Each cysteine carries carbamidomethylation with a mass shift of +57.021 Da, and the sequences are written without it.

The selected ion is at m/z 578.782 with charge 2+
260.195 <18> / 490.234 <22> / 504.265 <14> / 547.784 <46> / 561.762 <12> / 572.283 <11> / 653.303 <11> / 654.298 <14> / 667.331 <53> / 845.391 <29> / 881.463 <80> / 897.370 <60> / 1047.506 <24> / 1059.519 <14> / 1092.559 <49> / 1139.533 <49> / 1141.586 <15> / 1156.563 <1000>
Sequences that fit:
1. M[Oxidation]QK[hydroxyisobutyryl]YEDIK 90%
Modified residues: oxidation on M1 and hydroxyisobutyrylation on K3
Chemical formula: C50H81N11O18S
Explained intensity: 83%
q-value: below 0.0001
Source protein: Neuronal membrane glycoprotein M6-a (Gpm6a, P35802)
Taxon: Mus musculus
Residues whose order the peaks leave open: M1-Q2, E5-D6, I7-K8
Peak annotations: y2+ 260.195 | b3+ 490.234 | y4+ 504.265 | b4+ 653.303 | y5+ 667.331 | y6+ 881.463 | b6+ 897.370 | prec+ 1156.563

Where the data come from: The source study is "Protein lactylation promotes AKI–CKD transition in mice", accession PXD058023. Material from Mus musculus was analysed. Sample conditions: material: kidney. The sample was digested using trypsin. Spectrometer: timsTOF Pro. The software merged each recognised isotope cluster into one peak at charge 1.